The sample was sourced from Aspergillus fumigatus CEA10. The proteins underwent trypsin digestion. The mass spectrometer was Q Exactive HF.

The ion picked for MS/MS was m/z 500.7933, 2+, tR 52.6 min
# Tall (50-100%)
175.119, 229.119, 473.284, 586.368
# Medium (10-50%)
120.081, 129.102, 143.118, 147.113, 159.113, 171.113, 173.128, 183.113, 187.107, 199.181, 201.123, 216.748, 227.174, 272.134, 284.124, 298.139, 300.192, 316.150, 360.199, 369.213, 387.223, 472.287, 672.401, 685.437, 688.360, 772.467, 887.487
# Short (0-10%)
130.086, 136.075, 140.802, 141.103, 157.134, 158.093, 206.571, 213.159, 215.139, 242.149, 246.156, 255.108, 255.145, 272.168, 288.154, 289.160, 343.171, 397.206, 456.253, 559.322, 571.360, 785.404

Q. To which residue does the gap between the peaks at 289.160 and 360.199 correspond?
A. Spacing 71.039 -> alanine (A), residue mass 71.037.

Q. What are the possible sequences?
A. LDSVLIANR
Assignment confidence: confident
Could also be: none in contention

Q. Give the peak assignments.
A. 158.093 [y1-NH3]; 159.113 [int(SV-CO)]; 175.119 [y1]; 187.107 [int(SV)]; 199.181 [int(LI-CO)]; 201.123 [a2]; 213.159 [int(VL)]; 227.174 [int(LI)]; 229.119 [b2]; 272.134 [y2-NH3]; 288.154 [a3]; 289.160 [y2]; 298.139 [b3-H2O]; 300.192 [int(SVL)]; 316.150 [b3]; 343.171 [y3-NH3]; 360.199 [y3]; 397.206 [b4-H2O]; 456.253 [y4-NH3]; 473.284 [y4]; 586.368 [y5]; 685.437 [y6]; 772.467 [y7]; 887.487 [y8]

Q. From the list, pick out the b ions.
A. b2 and b3.

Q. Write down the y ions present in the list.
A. y1, y2, y3, y4, y5, y6, y7 and y8.